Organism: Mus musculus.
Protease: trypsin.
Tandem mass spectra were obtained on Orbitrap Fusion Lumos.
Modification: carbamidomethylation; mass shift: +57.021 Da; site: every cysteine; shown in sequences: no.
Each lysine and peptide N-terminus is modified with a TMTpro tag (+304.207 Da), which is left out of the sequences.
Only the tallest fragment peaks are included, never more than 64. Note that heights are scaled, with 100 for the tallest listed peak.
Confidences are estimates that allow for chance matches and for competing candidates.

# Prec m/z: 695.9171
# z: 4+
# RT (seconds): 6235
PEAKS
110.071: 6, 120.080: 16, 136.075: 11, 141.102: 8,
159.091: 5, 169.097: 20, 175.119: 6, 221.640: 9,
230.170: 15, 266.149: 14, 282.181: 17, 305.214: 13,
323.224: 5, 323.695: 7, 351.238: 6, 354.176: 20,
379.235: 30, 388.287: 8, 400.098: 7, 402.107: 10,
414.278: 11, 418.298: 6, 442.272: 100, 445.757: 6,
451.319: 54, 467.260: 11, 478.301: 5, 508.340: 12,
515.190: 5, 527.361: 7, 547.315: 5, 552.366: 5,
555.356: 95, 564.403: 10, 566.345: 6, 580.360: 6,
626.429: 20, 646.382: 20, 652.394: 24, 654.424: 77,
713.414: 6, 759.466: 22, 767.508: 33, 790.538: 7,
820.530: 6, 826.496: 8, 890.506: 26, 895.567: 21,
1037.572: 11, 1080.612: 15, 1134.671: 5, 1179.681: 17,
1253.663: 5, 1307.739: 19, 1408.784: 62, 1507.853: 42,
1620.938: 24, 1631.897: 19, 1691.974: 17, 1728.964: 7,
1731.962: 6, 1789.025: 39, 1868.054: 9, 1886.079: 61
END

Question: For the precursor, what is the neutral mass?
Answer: That works out to 2779.639 Da: (m/z − 1.00728) × 4.

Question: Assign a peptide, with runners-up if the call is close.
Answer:
1. HIVLQPPAIVTQVMEVNKR - 99%

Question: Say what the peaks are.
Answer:
175.119: y1+
820.530: y4+
1080.612: y6+
1179.681: y7+
1307.739: y8+
1408.784: y9+
1507.853: y10+
1620.938: y11+
1691.974: y12+
1789.025: y13+
1886.079: y14+
442.272: b1+
221.640: b1++
555.356: b2+
654.424: b3+
767.508: b4+
895.567: b5+
1868.054: y14-H2O+
414.278: a1+
527.361: a2+
626.429: a3+
141.102: internal PA-CO
169.097: internal PA
266.149: internal PPA
282.181: internal PAI
379.235: internal PPAI
478.301: internal PPAIV
110.071: immonium H
305.214: intact tag

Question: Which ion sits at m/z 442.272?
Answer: m/z 442.272 is assigned as b1+, that is, the first residue (H), charge 1+.

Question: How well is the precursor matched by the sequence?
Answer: A theoretical m/z of 695.9171 puts the error at 0.0 ppm.

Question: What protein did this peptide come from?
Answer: Collagen alpha-3(VI) chain (Col6a3, E9PWQ3), residues 425 to 443.